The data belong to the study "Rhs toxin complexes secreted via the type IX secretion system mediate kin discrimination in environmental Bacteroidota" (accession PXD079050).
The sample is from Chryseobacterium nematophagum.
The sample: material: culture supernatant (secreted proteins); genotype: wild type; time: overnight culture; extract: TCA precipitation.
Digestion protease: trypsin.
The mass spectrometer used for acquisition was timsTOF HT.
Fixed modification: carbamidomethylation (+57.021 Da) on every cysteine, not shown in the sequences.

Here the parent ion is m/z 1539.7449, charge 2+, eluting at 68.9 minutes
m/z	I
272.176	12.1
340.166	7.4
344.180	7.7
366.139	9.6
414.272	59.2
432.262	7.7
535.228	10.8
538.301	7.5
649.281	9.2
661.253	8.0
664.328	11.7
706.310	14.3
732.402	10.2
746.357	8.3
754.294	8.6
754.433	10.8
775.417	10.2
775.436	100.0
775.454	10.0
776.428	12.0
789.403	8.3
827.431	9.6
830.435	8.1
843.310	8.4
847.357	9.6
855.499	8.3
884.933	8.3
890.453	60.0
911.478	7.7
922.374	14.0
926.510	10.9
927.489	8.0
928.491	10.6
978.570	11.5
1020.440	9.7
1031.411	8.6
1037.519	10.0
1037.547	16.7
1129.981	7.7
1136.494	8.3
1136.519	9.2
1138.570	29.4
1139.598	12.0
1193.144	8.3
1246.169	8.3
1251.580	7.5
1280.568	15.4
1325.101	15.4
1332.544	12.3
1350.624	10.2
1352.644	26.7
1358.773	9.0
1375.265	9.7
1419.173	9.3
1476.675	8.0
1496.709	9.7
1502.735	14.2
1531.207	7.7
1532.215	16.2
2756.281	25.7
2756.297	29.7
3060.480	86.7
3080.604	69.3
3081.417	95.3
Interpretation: FNICGNSELTLTDTFNLTFDPTYPVAK
Confidence: 0.90
Modifications: only the fixed ones
Elemental formula: C139H208N32O45S
Calculated monoisotopic mass: 3077.4692 Da
Bonds covered: 11 of 26
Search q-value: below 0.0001
Stretches of unproven order: F1-I3, G5-N6, S7-E8, L9-T10, L11-T12, D13-L17, P21-Y23, P24-K27
Interpreted peaks:
344.180  int. ELT
414.272  y(4)
535.228  b(4)
706.310  b(6)
775.436  y(7)
890.453  y(8)
922.374  b(8)
1037.519  y(9)
1136.494  b(10)
1138.570  y(10)
1350.624  b(12)
1352.644  y(24)^2+
1531.207  parent-17^2+